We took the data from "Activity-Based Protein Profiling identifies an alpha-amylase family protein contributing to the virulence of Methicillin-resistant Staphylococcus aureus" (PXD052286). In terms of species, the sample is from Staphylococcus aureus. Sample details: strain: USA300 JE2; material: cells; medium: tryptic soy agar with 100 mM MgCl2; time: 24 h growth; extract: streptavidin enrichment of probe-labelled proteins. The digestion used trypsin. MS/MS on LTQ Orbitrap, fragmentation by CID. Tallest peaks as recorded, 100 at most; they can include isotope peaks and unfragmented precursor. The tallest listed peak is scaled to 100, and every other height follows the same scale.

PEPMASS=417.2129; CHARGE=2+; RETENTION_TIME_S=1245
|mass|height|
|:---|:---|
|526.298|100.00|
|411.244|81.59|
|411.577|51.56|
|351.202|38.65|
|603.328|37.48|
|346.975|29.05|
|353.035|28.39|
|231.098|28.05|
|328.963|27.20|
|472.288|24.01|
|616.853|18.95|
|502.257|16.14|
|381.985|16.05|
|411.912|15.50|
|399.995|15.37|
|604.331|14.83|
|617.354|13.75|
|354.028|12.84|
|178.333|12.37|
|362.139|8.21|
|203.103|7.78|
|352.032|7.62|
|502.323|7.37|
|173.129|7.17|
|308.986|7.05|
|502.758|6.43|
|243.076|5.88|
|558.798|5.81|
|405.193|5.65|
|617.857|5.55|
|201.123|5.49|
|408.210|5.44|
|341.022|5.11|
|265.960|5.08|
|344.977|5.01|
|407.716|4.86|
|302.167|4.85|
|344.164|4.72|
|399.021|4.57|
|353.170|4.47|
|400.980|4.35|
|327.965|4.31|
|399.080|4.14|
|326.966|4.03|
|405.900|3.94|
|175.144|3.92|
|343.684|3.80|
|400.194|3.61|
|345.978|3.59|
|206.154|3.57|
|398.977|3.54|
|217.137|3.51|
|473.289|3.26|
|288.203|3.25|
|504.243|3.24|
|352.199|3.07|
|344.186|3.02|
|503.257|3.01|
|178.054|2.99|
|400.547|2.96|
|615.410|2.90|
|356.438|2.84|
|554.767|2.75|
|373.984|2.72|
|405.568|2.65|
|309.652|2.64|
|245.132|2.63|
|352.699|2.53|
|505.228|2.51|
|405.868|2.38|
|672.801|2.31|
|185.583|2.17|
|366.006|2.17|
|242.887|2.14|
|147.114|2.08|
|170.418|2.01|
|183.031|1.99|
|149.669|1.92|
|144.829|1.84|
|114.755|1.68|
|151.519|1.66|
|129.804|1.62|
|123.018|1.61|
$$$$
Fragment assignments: none
Possible identities: unknown
Observed mass: 832.411 Da